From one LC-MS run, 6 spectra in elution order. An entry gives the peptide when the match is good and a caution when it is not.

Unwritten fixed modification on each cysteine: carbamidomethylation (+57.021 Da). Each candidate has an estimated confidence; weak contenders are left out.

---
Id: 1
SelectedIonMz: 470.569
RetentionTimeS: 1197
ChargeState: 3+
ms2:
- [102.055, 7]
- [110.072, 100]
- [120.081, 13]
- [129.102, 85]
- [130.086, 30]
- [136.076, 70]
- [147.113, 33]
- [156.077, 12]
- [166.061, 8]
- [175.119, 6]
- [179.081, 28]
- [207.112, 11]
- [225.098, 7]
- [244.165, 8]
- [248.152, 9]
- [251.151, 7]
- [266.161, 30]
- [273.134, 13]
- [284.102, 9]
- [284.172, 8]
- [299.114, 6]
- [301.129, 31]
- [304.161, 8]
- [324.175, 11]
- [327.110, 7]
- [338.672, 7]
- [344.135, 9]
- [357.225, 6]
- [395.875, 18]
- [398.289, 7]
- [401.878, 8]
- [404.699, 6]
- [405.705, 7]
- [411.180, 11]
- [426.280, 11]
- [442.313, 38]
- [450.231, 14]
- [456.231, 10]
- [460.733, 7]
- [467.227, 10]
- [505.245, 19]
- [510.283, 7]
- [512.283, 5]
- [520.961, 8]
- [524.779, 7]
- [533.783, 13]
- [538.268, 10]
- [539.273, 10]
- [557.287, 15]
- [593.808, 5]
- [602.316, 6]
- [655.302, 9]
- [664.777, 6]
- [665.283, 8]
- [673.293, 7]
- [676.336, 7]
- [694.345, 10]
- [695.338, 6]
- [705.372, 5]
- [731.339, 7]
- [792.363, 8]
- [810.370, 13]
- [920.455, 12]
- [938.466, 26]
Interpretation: (carb)-YHKPFHCIHK [99%]
Elemental formula: C65H92N20O14S
Fragment matches: 110.07 (Imm-H), 120.08 (Imm-F), 129.10 (y1-H2O), 130.09 (y1-NH3), 136.08 (Imm-Y), 147.11 (y1), 179.08 (a1), 266.16 (y2-H2O), 284.17 (y2), 344.14 (b2), 401.88 (y9^3), 411.18 (HCI internal), 510.28 (HKPF internal), 533.78 (y8^2), 539.27 (y4-H2O), 557.29 (y4), 602.32 (y9^2), 655.30 (PFHCI internal), 694.35 (y5), 792.36 (PFHCIH internal), 938.47 (y7)

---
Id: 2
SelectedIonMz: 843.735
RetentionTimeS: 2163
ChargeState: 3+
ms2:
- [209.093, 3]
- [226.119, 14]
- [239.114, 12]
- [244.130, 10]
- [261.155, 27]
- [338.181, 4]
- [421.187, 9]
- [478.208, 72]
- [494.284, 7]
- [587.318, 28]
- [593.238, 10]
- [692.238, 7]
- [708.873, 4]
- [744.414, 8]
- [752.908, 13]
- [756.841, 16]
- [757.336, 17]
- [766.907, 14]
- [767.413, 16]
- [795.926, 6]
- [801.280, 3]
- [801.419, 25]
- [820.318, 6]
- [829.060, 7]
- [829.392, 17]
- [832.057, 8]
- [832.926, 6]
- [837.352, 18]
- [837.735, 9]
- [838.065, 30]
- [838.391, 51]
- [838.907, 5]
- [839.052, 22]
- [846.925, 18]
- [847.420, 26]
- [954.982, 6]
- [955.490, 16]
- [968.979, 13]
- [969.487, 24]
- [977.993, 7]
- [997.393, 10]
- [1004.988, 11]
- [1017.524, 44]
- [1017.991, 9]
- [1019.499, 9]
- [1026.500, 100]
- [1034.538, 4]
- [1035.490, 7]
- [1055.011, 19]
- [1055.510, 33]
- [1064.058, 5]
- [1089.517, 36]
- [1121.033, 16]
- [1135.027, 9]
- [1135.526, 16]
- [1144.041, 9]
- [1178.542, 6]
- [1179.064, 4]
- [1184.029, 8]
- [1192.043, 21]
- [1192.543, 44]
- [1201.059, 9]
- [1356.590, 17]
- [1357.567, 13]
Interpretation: THVRIHTGDRPYVCPFDGCNK [99%]
Elemental formula: C108H165N35O32S2
Fragment matches: 239.11 (b2), 244.13 (y2-NH3), 261.16 (y2), 338.18 (b3), 421.19 (y3), 478.21 (y4), 494.28 (b4), 587.32 (b10^2), 593.24 (y5), 756.84 (y12^2), 757.34 (y12^2 iso1), 766.91 (b13^2), 767.41 (b13^2 iso1), 837.35 (y7), 837.74 (precursor-H2O^3), 838.07 (precursor-NH3^3), 846.93 (b14^2), 847.42 (b14^2 iso1), 968.98 (b16^2), 969.49 (b16^2 iso1), 997.39 (y8), 1017.52 (b9), 1017.99 (b17-NH3^2), 1026.50 (b17^2), 1055.01 (b18^2), 1055.51 (b18^2 iso1), 1135.03 (b19^2), 1135.53 (b19^2 iso1), 1192.04 (b20^2), 1192.54 (b20^2 iso1), 1356.59 (y11)

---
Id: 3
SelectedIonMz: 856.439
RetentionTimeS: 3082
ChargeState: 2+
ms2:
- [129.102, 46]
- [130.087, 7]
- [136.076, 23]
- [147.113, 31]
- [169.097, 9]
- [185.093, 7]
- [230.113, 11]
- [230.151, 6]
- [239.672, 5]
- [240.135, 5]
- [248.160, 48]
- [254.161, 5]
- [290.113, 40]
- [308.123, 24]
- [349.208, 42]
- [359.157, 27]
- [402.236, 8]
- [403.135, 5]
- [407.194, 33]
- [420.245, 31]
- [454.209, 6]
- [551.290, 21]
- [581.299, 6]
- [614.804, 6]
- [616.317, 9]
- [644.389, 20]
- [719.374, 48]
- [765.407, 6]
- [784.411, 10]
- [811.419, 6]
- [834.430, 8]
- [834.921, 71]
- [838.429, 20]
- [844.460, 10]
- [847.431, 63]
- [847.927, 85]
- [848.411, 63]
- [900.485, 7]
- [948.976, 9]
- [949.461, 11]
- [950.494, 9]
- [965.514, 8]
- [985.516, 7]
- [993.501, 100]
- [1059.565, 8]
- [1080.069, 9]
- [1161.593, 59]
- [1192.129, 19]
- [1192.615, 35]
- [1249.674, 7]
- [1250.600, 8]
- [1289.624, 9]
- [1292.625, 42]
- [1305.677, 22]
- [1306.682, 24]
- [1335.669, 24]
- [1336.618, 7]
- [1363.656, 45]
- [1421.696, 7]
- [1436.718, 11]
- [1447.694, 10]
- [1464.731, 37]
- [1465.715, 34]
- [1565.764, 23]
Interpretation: (carb)-TYVISRTEPAMATTK [99%]
Elemental formula: C73H122N20O25S
Fragment matches: 129.10 (y1-H2O), 130.09 (y1-NH3), 136.08 (Imm-Y), 147.11 (y1), 169.10 (PA internal), 230.15 (y2-H2O), 248.16 (y2), 290.11 (b2-H2O), 308.12 (b2), 349.21 (y3), 402.24 (y4-H2O), 407.19 (b3), 420.25 (y4), 551.29 (y5), 581.30 (b10^2), 719.37 (y7), 784.41 (y14^2), 847.43 (precursor-H2O^2), 847.93 (precursor-NH3^2), 848.41 (y8), 949.46 (y9), 993.50 (b8), 1161.59 (b10), 1192.62 (y11), 1292.63 (b11), 1305.68 (y12), 1306.68 (y12 iso1), 1335.67 (a12), 1363.66 (b12), 1436.72 (a13), 1447.69 (b13-NH3), 1464.73 (b13), 1565.76 (b14)

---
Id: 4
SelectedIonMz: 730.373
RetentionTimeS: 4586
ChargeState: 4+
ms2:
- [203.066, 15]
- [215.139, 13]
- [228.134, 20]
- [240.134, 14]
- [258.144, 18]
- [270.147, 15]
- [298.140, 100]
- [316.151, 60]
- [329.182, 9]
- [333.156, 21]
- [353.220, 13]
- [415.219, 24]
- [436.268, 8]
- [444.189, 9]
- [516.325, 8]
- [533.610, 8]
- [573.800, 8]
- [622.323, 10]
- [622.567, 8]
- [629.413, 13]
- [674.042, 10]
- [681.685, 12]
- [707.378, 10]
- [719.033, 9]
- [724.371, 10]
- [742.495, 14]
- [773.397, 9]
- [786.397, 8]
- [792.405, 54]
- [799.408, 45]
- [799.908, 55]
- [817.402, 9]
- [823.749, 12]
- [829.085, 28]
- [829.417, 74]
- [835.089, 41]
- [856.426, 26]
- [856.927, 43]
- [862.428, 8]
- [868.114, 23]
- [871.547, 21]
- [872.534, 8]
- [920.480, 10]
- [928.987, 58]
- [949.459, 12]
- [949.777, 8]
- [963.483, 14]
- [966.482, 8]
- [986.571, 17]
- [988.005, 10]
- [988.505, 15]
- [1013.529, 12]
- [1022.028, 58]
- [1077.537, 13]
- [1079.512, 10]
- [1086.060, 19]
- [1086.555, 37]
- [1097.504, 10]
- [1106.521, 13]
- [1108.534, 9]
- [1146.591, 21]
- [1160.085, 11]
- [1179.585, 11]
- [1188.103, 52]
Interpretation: DSIVQGFQWGTREGPLCDELIRNVK as its M+1 isotope [90%]
Elemental formula: C127H201N37O40S
Fragment matches: 203.07 (b2), 228.13 (VQ internal), 298.14 (b3-H2O), 316.15 (b3), 333.16 (QGF internal), 415.22 (b4), 436.27 (y7^2), 516.33 (y4), 573.80 (y9^2), 629.41 (y5), 681.69 (y17^3), 707.38 (y12^2), 724.37 (y18^3), 742.50 (y6), 773.40 (y19^3), 792.41 (y20^3), 835.09 (y21^3), 868.11 (y22^3), 871.55 (y7), 920.48 (y16-NH3^2), 928.99 (y16^2), 986.57 (y8), 1022.03 (y17^2), 1077.54 (y18-NH3^2), 1086.06 (y18^2), 1086.56 (y18^2 iso1), 1146.59 (y9), 1179.59 (y20-NH3^2), 1188.10 (y20^2)

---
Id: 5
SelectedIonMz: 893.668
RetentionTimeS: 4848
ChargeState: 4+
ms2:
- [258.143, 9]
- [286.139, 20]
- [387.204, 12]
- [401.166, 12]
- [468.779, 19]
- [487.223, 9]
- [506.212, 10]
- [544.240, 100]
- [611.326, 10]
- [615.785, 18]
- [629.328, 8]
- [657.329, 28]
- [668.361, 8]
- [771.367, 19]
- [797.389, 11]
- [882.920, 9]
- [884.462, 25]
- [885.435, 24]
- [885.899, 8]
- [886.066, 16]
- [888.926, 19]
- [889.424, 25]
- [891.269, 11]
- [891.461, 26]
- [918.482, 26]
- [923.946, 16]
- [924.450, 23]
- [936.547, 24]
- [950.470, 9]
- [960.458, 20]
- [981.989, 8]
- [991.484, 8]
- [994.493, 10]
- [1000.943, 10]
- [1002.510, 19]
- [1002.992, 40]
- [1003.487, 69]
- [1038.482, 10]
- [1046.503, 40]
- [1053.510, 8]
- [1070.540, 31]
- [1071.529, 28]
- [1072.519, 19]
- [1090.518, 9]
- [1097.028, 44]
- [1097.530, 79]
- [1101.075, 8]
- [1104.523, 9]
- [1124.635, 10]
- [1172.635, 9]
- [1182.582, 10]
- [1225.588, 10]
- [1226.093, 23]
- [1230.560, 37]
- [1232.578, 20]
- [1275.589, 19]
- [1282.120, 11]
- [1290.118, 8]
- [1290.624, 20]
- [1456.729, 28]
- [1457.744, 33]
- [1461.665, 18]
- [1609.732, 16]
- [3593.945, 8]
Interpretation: ESISSCN(deam)TIESGITSPSVLFWWEYEHNNRK [80%]; else ESISSCNTIESGITSPSVLFWWEYEHNNRK as its M+1 isotope [10%]
The 1 Da shift has two readings: isotope or deamidation.
Fragment matches for the leading candidate: 668.36 (y5), 797.39 (y6), 889.42 (precursor-NH3^4), 960.46 (y7), 994.49 (y15-NH3^2), 1002.99 (y15^2), 1003.49 (y15^2 iso1), 1046.50 (y16^2), 1097.03 (y17^2), 1097.53 (y17^2 iso1), 1225.59 (y20^2), 1226.09 (y20^2 iso1), 1275.59 (y9), 1290.12 (y21^2), 1290.62 (y21^2 iso1), 1461.67 (y10)

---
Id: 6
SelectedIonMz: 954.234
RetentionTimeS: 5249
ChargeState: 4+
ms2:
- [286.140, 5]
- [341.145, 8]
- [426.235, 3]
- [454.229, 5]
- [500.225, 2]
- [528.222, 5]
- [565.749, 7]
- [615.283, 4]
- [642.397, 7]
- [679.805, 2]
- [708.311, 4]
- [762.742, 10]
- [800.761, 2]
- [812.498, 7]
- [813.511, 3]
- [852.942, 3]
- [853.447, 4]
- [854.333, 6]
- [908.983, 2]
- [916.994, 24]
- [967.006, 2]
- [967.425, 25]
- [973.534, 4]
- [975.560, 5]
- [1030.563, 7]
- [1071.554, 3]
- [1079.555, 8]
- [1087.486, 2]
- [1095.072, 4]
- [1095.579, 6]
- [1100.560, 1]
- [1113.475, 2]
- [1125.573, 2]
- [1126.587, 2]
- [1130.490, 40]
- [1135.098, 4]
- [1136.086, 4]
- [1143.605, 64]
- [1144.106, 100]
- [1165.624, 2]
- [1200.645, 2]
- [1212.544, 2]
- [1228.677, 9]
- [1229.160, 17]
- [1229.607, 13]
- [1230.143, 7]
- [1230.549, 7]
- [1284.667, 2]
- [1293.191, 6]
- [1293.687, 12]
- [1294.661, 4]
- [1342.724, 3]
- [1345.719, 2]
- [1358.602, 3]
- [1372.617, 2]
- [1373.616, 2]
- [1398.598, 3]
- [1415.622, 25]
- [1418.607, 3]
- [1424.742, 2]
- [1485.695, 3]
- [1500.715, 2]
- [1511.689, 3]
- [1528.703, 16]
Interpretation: (carb)-FEAHPNDLYVEGLPENIPFRSPSWYGIPRLEK [99%]
Elemental formula: C177H257N45O50
Fragment matches: 286.14 (VEG internal), 341.15 (PEN internal), 454.23 (LPEN internal), 500.23 (a4), 528.22 (b4), 565.75 (b9^2), 615.28 (b10^2), 642.40 (y5), 679.81 (b11^2), 708.31 (b12^2), 762.74 (y19^3), 812.50 (y7), 854.33 (b7), 916.99 (y15^2), 967.43 (b8), 973.53 (y16^2), 975.56 (y8), 1030.56 (y17^2), 1095.07 (y18^2), 1095.58 (y18^2 iso1), 1113.48 (b9-NH3), 1130.49 (b9), 1135.10 (y19-NH3^2), 1143.61 (y19^2), 1144.11 (y19^2 iso1), 1212.54 (b10-NH3), 1228.68 (y21^2), 1284.67 (y22-NH3^2), 1293.19 (y22^2), 1293.69 (y22^2 iso1), 1342.72 (y23^2), 1345.72 (y11), 1358.60 (b11), 1398.60 (b12-NH3), 1415.62 (b12), 1500.72 (a13), 1511.69 (b13-NH3), 1528.70 (b13)

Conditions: The sample under study is from Homo sapiens. Conditions of this sample: strain: U2OS; treatment: untreated; time: 0 h; extract: His10-SUMO-2 conjugate purification (denaturing). Digestion: trypsin. Tandem mass spectra were obtained by HCD.